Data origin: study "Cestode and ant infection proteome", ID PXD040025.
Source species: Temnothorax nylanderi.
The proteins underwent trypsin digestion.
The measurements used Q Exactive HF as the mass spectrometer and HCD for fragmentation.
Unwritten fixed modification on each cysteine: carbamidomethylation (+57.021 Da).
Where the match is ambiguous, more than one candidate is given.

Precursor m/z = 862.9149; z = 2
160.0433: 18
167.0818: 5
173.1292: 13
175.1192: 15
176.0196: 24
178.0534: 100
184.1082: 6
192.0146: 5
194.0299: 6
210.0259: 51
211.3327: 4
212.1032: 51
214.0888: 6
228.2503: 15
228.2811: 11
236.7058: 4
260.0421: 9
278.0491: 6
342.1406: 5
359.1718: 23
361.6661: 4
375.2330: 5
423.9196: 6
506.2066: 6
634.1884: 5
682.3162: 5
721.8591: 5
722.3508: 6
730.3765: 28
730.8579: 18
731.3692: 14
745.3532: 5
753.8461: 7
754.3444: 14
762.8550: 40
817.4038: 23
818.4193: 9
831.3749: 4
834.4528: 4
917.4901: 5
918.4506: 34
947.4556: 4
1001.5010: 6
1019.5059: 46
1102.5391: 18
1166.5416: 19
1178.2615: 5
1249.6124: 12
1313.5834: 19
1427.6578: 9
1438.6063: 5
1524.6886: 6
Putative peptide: SLPNFM[+15.9949]TTSPEESLR
Chance of being right: 99%
Elemental formula: C73H117N19O27S
Calculated monoisotopic mass: 1723.8087 Da
Precursor error: +3.8 ppm
Explained intensity: 47%
Neutral mass: 1723.815 Da
Residues whose order the peaks leave open: S1-L2, P10-E12, S13-L14
Peak annotations:
160.0433: 18 none
167.0818: 5 none
173.1292: 13 a2
175.1192: 15 y1
176.0196: 24 none
178.0534: 100 none
184.1082: 6 none
192.0146: 5 none
194.0299: 6 none
210.0259: 51 none
211.3327: 4 none
212.1032: 51 none
214.0888: 6 none
228.2503: 15 none
228.2811: 11 none
236.7058: 4 none
260.0421: 9 none
278.0491: 6 none
342.1406: 5 none
359.1718: 23 int PNF
361.6661: 4 none
375.2330: 5 y3
423.9196: 6 none
506.2066: 6 int PNFM[+15.9949]
634.1884: 5 none
682.3162: 5 none
721.8591: 5 none
722.3508: 6 none
730.3765: 28 y6
730.8579: 18 y13-64^2
731.3692: 14 none
745.3532: 5 none
753.8461: 7 y13-18^2
754.3444: 14 y13-17^2
762.8550: 40 y13^2
817.4038: 23 y7
818.4193: 9 none
831.3749: 4 none
834.4528: 4 none
917.4901: 5 none
918.4506: 34 y8
947.4556: 4 none
1001.5010: 6 y9-18
1019.5059: 46 y9
1102.5391: 18 y10-64
1166.5416: 19 y10
1178.2615: 5 none
1249.6124: 12 y11-64
1313.5834: 19 y11
1427.6578: 9 y12
1438.6063: 5 none
1524.6886: 6 y13